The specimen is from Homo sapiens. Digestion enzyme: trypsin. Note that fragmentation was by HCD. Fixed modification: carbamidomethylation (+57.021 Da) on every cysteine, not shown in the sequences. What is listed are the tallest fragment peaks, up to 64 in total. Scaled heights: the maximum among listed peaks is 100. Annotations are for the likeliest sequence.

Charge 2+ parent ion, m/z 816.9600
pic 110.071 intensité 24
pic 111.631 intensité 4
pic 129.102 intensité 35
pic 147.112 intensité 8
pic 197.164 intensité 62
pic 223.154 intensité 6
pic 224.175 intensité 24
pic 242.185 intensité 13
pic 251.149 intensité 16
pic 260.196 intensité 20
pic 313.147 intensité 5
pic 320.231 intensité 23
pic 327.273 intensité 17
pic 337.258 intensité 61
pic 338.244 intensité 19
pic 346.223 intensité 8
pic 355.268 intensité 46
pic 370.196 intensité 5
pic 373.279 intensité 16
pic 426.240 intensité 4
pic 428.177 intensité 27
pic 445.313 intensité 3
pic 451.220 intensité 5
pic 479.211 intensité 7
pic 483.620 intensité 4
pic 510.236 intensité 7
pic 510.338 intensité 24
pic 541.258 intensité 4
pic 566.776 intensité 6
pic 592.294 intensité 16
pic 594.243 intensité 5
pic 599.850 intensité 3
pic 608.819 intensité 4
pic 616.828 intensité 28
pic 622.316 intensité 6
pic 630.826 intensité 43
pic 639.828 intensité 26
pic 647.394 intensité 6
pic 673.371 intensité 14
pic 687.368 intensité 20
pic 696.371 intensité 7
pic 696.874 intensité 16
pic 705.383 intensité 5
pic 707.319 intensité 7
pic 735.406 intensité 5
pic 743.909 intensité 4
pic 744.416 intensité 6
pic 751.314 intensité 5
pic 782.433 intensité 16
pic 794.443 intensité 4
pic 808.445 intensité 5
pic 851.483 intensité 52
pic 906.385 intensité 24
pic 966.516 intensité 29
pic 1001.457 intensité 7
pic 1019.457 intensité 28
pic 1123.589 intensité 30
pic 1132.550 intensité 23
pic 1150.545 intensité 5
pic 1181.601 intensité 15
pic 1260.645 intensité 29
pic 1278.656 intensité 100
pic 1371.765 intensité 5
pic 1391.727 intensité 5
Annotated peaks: 1278.656 y11, 337.258 b3-H2O, 851.483 y7, 355.268 b3, 630.826 b11++, 129.102 y1-H2O, 1123.589 b10, 966.516 y8, 1260.645 b11, 428.177 int. PSQN[Deamidated], 639.828 y11++, 224.175 b2-H2O, 110.071 imm. H, 510.338 y4, 687.368 b12++, 260.196 y2, 338.244 b3-NH3, 327.273 a3, 782.433 b7, 373.279 y3, 251.149 int. HI, 1181.601 y10, 242.185 b2, 147.112 y1, 479.211 int. GFHH, 696.371 y12++, 223.154 int. HI-CO, 744.416 b13++ 13C, 647.394 y5, 622.316 b11-NH3++, 313.147 int. PSQ, 808.445 prec-NH3++, 1391.727 y12, 735.406 b13-NH3++, 743.909 b13++, 426.240 y7++
Possible identities:
- KLLPSQN[Deamidated]GFHHILK - near certain
Chemical formula: C76H121N21O19; Calculated monoisotopic mass: 1631.9148 Da; Error: -5.7 ppm; Intensity explained: 70%; Bonds covered: 10 of 13; From protein: Natural killer cell receptor 2B4 (CD244, Q9BZW8); Residues: 55-68; Observed mass: 1631.905 Da